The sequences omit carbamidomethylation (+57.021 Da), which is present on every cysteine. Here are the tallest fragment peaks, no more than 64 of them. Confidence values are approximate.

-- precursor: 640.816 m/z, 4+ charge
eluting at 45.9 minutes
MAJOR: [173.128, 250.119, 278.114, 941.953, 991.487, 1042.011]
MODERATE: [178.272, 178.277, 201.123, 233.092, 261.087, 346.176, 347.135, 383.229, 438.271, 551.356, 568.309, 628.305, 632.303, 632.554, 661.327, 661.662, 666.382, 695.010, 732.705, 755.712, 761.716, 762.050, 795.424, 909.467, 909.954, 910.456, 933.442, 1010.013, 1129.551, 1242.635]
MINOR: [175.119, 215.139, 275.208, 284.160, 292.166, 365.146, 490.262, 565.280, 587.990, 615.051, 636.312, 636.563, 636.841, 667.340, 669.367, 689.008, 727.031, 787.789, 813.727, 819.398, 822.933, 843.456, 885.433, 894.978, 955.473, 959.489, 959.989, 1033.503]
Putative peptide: NYSLTVNM[Oxidation]EHLIGYNEDIYKK [98%]
PTMs: oxidation on M8; Formula: C114H174N28O37S; Matched intensity: 77%; Backbone bonds with an ion: 13 of 20; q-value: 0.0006; Protein: Minichromosome maintenance protein 5 (MCM5, P29496); Observed mass: 2559.235 Da
Ions assigned: 250.12: a2+, 1042.01: y17++, 173.13: int(SL-CO), 941.95: y15++, 991.49: y16++, 278.11: b2+, 1129.55: y9+, 695.01: y17+++, 201.12: int(SL), 762.05: y19+++ 13C, 910.46: y15-CH4SO++ 13C, 1010.01: y17-CH4SO++, 347.14: b3-H2O+, 661.66: y16+++ 13C, 261.09: b2-NH3+, 666.38: y5+, 1242.64: y10+, 438.27: y3+, 909.47: y7+, 628.31: y15+++, 732.71: y18+++, 795.42: y6+, 551.36: y4+, 933.44: y15-NH3++, 761.72: y19+++, 661.33: y16+++, 909.95: y15-CH4SO++, 365.15: b3+, 636.31: precursor-H2O++++, 959.99: y16-CH4SO++ 13C, 275.21: y2+, 1033.50: y17-NH3++, 636.56: precursor-NH3++++, 292.17: int(YK), 565.28: y9++, 959.49: y16-CH4SO++, 215.14: int(LT)

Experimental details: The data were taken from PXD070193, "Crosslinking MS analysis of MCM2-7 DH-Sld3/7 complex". In terms of species, the sample is from Saccharomyces cerevisiae. Sample details: run type: fraction series; material: purified MCM2-7 double hexamer-Sld3/Sld7 protein complex; treatment: BS3 crosslinking; dose: 5 mM BS3; extract: tryptic peptides, size exclusion enriched crosslinked peptides; fraction: SEC fraction 8. Enzyme used for proteolysis: trypsin. The instrument was Orbitrap Fusion Lumos.